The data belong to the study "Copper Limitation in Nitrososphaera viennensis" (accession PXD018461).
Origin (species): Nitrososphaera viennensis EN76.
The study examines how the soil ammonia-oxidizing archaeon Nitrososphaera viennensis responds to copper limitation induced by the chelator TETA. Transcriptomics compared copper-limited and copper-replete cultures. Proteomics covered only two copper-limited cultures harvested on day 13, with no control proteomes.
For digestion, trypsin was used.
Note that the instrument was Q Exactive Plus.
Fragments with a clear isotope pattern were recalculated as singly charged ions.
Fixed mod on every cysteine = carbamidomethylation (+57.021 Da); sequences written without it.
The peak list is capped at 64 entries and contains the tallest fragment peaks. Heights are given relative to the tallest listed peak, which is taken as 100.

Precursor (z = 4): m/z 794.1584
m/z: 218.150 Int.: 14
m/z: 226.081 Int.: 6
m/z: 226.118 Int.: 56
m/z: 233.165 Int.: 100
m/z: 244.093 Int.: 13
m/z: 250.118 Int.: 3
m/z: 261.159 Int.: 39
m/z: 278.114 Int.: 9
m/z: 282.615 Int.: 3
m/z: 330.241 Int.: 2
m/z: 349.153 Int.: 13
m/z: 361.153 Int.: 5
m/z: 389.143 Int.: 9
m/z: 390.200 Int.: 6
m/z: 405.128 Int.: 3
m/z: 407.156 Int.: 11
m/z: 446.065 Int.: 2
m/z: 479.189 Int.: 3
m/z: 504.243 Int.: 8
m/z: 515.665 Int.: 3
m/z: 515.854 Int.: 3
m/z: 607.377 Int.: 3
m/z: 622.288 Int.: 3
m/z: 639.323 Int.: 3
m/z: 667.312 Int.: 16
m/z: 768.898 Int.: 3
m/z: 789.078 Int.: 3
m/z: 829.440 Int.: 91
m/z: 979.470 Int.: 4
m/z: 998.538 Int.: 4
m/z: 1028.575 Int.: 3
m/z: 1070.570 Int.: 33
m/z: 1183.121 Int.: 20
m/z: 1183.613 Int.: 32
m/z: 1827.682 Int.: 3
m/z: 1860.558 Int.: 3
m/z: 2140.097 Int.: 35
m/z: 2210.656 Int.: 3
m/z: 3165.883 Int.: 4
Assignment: FIENYAAPQPATEKKEEGAAAKPAAAATEAK, fairly confident, 90%
Theoretical neutral mass: 3172.6041 Da
Precursor error: +0.1 ppm
Matched intensity: 90%
Cleavages seen: 9 of 30
Protein match: Peptidyl-prolyl cis-trans isomerase (NVIE_012080, A0A060HPH9)
Neutral mass: 3172.604 Da
Order not fixed by the main ion series: F1-I2, P8-Q9, P10-A20, A21-K22, P23-E29, A30-K31
Annotation: 233.17 a2 | 829.44 y9 | 226.12 internal PQ | 261.16 b2 | 2140.10 y22 | 1070.57 y22++ | 1183.61 y24++ isotope | 1183.12 y24++ | 667.31 b5 | 218.15 y2 | 244.09 internal EN | 349.15 internal NYA | 407.16 internal ENY | 278.11 internal NY | 389.14 internal ENY-H2O | 504.24 b4 | 390.20 b3 | 226.08 internal EN-H2O | 1028.58 y11 | 789.08 y24+++ | 250.12 internal NY-CO